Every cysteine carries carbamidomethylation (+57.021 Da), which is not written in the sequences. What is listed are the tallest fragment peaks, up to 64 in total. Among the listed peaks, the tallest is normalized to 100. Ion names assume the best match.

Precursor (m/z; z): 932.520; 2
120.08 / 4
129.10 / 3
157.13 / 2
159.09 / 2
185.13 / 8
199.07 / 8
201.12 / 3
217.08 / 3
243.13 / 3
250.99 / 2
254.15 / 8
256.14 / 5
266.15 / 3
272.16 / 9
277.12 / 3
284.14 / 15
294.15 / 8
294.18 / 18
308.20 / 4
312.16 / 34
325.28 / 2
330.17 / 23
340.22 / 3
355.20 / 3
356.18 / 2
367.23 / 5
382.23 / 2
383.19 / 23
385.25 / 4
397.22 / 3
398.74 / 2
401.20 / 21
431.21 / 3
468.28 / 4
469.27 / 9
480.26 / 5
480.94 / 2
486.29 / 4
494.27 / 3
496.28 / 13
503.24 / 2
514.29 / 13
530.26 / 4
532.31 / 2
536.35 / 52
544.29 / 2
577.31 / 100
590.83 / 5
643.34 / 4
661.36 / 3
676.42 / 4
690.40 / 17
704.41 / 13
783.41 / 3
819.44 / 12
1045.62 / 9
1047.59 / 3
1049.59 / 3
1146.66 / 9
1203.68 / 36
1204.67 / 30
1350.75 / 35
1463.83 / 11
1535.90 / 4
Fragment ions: 294.18 is y2 +FK | 480.26 is y3 +W | 577.31 is y4 +P | 690.40 is y5 +L | 1045.62 is y8 +ILE | 1146.66 is y9 +T | 1203.68 is y10 +G | 1350.75 is y11 +F | 1463.83 is y12 +L | 217.08 is b2 +ES | 330.17 is b3 +L | 401.20 is b4 +A | 514.29 is b5 +L | 661.36 is b6 +F | 819.44 is b8 +GT | 129.10 is y1-H2O | 199.07 is b2-H2O | 312.16 is b3-H2O | 383.19 is b4-H2O | 496.28 is b5-H2O | 643.34 is b6-H2O | 486.29 is a5 | 157.13 is int. LA-CO | 185.13 is int. LA | 201.12 is int. SL | 243.13 is int. LE | 254.15 is int. SLA-H2O | 256.14 is int. PW-CO | 272.16 is int. SLA | 284.14 is int. PW | 385.25 is int. SLAL | 397.22 is int. LPW | 431.21 is int. PWF | 544.29 is int. LPWF | 120.08 is F immonium | 159.09 is W immonium
Best candidate: ESLALFGTILELPWFK
Estimated confidence: near certain, 99%
Modifications: none
Chemical formula: C92H138N18O23
Calculated monoisotopic mass: 1863.0182 Da
Measured neutral mass: 1863.025 Da

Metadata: Sample origin: Homo sapiens. The protease here was trypsin. Fragmentation type: HCD.